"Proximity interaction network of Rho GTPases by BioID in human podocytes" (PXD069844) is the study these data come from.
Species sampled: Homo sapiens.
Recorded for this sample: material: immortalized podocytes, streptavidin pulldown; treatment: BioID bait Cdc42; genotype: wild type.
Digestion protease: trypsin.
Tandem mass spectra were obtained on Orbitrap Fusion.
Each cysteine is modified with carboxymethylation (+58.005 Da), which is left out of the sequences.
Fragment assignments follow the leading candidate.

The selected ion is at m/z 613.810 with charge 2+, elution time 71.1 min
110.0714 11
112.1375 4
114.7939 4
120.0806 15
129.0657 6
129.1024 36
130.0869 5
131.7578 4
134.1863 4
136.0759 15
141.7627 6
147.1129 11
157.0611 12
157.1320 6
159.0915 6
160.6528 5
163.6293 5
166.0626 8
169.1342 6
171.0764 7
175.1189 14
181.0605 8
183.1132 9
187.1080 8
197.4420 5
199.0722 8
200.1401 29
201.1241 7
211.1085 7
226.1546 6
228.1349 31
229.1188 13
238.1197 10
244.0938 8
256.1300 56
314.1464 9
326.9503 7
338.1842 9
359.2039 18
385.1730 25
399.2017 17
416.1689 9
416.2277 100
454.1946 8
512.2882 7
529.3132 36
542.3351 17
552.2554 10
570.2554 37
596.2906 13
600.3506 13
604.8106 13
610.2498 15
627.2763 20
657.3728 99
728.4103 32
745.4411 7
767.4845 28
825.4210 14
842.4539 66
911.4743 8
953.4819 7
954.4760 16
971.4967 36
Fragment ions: 175.1189 [y1], 359.2039 [y3], 416.2277 [y4], 529.3132 [y5], 600.3506 [y6], 657.3728 [y7], 728.4103 [y8], 842.4539 [y9], 971.4967 [y10], 157.0611 [b1], 256.1300 [b2], 385.1730 [b3], 570.2554 [b5], 627.2763 [b6], 399.2017 [y4-NH3], 512.2882 [y5-NH3], 825.4210 [y9-NH3], 953.4819 [y10-H2O], 954.4760 [y10-NH3], 238.1197 [b2-H2O], 610.2498 [b6-NH3], 129.0657 [a1], 228.1349 [a2], 604.8106 [p-H2O 2+], 201.1241 [int. VE-CO], 211.1085 [int. VE-H2O], 229.1188 [int. VE], 244.0938 [int. EN], 314.1464 [int. NAGA]
Assignment: [Formyl]-QVENAGAIGPSR, probable, 90%
PTMs: formylation on the N-terminus
Chemical formula: C50H83N17O19
Monoisotopic mass: 1225.6051 Da
Intensity explained: 68%
Bonds covered: 10 of 11
From protein: Septin-9 (SEPTIN9, Q9UHD8)
Organism: Homo sapiens
Neutral mass: 1225.605 Da